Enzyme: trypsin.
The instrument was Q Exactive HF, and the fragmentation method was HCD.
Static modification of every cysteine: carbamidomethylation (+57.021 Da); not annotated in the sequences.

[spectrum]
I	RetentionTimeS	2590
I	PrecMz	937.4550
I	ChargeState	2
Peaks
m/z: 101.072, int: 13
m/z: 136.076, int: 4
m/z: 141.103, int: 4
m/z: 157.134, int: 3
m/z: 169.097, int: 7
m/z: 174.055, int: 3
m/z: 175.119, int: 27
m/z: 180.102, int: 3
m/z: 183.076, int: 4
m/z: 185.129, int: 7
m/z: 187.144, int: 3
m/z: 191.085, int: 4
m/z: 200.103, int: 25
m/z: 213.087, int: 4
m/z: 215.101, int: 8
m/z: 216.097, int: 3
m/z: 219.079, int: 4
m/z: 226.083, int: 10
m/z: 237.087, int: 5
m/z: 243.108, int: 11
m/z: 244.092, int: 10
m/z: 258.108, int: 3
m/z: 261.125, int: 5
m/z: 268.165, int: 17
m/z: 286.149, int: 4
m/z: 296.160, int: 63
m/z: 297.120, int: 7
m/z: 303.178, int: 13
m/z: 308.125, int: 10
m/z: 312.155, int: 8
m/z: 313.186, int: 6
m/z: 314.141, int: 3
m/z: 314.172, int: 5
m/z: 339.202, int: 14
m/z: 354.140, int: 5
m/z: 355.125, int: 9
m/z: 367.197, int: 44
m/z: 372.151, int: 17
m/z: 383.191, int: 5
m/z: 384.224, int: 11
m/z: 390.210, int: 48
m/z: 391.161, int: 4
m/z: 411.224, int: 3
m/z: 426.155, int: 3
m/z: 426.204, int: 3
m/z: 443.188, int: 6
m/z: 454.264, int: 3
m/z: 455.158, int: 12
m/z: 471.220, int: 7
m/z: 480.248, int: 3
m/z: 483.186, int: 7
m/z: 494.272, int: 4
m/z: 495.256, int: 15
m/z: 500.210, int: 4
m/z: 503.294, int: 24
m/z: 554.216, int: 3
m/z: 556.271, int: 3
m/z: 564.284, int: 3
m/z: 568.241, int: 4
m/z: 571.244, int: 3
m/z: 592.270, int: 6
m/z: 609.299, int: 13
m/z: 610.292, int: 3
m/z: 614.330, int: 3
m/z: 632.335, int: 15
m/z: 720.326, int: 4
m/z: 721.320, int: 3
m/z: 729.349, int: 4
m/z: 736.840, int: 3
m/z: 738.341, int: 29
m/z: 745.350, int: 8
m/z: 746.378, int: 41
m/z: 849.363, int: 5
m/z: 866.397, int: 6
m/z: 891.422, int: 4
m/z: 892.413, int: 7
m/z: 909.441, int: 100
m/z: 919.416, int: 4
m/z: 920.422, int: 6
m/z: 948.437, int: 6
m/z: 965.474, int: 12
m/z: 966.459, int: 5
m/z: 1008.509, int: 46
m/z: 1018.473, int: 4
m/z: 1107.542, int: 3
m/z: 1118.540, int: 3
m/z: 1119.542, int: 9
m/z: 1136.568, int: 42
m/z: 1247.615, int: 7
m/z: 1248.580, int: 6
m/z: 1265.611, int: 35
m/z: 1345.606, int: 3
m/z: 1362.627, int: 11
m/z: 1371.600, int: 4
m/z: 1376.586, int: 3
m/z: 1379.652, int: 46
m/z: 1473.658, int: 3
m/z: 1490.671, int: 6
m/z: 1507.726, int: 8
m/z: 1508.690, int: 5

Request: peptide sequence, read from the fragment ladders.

Converting the precursor at m/z 937.4550 (2+) to neutral mass gives 1872.895 Da.

y ladder, read from the C-terminal end, beginning with water plus a proton (19.018):
y1 175.119: +156.101 = R
y2 303.178: +128.059 = Q
y3 390.210: +87.032 = S
y4 503.294: +113.084 = L/I
y5 632.335: +129.041 = E
y6 746.378: +114.043 = N
y7 909.441: +163.063 = Y
y8 1008.509: +99.068 = V
y9 1136.568: +128.059 = Q
y10 1265.611: +129.043 = E
y11 1379.652: +114.041 = N
Last y ion to whole peptide (MH+): 494.25 = residues left unassigned

The b ladder begins at 1.007 (a proton) and is read from the N-terminus:
b ion 183.076: +182.069 = residues left unassigned
b ion 296.160: +113.084 = L/I
b ion 367.197: +71.037 = A
b ion 495.256: +128.059 = Q
b ion 609.299: +114.043 = N
b ion 738.341: +129.042 = E
b ion 866.397: +128.056 = Q
b ion 965.474: +99.077 = V

Combined: [182.069]LAQNEQVYNELSQR. These steps give only the mass of each gap. I and L are not distinguished.

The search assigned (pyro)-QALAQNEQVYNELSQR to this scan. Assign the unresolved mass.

182.069 = (pyro)-QA (calculated 182.069)
The peptide's calculated mass is 1872.897 Da.

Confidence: secure
Peak labels:
m/z 101.072: Q immonium
m/z 136.076: Y immonium
m/z 157.134: internal AL-28
m/z 175.119: y1
m/z 183.076: b2
m/z 185.129: internal AL
m/z 200.103: internal AQ
m/z 216.097: internal SQ
m/z 226.083: internal NE-18
m/z 243.108: internal QN
m/z 244.092: internal NE
m/z 258.108: internal EQ
m/z 268.165: a3
m/z 286.149: y2-17
m/z 296.160: b3
m/z 303.178: y2
m/z 313.186: internal LAQ
m/z 339.202: a4
m/z 354.140: internal QNE-18
m/z 367.197: b4
m/z 372.151: internal QNE
m/z 384.224: internal ALAQ
m/z 390.210: y3
m/z 443.188: internal AQNE
m/z 471.220: internal NEQV
m/z 495.256: b5
m/z 500.210: internal QNEQ
m/z 503.294: y4
m/z 592.270: b6-17
m/z 609.299: b6
m/z 614.330: y5-18
m/z 632.335: y5
m/z 720.326: b7-18
m/z 721.320: b7-17
m/z 729.349: y6-17
m/z 738.341: b7
m/z 745.350: y12-18^2
m/z 746.378: y6
m/z 866.397: b8
m/z 892.413: y7-17
m/z 909.441: y7
m/z 948.437: b9-17
m/z 965.474: b9
m/z 1008.509: y8
m/z 1119.542: y9-17
m/z 1136.568: y9
m/z 1248.580: y10-17
m/z 1265.611: y10
m/z 1362.627: y11-17
m/z 1379.652: y11